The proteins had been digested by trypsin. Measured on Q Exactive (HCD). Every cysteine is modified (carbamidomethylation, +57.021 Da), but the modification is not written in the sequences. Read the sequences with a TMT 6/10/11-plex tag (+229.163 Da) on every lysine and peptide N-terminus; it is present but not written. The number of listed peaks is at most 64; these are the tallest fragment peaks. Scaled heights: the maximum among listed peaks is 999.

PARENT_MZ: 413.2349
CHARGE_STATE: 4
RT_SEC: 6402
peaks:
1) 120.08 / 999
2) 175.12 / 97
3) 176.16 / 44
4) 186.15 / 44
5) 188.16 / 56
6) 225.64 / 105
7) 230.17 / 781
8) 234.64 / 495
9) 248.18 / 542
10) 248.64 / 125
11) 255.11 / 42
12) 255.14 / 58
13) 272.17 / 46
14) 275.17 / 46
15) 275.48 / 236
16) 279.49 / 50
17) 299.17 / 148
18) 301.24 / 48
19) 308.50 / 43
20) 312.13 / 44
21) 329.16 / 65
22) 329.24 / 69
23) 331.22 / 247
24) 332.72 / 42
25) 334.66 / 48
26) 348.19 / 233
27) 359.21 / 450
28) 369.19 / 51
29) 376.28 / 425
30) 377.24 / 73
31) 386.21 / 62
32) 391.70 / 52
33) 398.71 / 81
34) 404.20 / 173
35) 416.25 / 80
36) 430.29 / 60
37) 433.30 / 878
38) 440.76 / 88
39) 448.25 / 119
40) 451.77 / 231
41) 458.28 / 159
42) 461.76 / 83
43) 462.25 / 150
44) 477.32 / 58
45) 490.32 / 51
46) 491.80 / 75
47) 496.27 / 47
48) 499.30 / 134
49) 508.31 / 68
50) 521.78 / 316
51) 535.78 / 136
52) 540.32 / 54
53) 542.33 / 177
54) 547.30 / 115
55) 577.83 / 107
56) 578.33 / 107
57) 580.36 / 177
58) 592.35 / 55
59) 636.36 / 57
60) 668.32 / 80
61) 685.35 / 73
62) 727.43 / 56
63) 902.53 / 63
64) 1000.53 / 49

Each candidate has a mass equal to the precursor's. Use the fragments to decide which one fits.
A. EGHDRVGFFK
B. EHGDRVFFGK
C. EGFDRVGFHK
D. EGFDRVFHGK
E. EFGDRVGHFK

EHGDRVFFGK, option B.

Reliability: very strong
Peak identities: 376.28 y1 +K | 433.30 y2 +G | 580.36 y3 +F | 727.43 y4 +F | 491.80 y6²⁺ +RV | 577.83 y8²⁺ +GD | 359.21 b1 +E | 496.27 b2 +H | 248.64 b2²⁺ | 668.32 b4 +GD | 334.66 b4²⁺ | 275.48 b5³⁺ +R | 462.25 b6²⁺ +V | 308.50 b6³⁺ | 535.78 b7²⁺ +F | 404.20 b5-NH3²⁺ | 331.22 a1 | 329.16 internal GDR | 120.08 imm F | 230.17 whole tag | 578.33 y8²⁺ isotope